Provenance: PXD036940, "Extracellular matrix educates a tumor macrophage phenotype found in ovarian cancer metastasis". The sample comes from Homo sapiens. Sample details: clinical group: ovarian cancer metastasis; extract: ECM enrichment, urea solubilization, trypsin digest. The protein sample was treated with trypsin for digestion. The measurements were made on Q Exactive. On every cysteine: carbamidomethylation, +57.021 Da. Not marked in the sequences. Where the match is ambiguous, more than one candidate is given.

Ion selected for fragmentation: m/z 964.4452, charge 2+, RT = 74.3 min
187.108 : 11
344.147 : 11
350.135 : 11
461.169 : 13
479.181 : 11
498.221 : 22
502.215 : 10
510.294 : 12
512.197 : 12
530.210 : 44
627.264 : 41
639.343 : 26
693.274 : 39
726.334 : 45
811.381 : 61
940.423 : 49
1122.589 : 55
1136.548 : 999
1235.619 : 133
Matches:
1. DVEGEYVPVEGDEVTYK (99%)
Modified residues: none
Formula: C85H126N18O33
Theoretical neutral mass: 1926.8735 Da
Precursor error: +1.2 ppm
Intensity explained: 91%
Cleavages seen: 7 of 16
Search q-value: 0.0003
Protein: Calcium-regulated heat-stable protein 1 (CARHSP1, Q9Y2V2)
Location: 94-110
Taxon: Homo sapiens
Termini: one end was not made by the enzyme
Order not fixed by the main ion series: D1-E3, G4-E5, P8-V9, G11-E13, V14-K17
Annotated peaks:
510.29	y4
811.38	y7
940.42	y8
1136.55	y10
1235.62	y11
344.15	b3
530.21	b5
693.27	b6
512.20	b5-H2O
187.11	a2
502.22	a5
350.14	internal GEY
479.18	internal EGEY
498.22	internal PVEGD
627.26	internal PVEGDE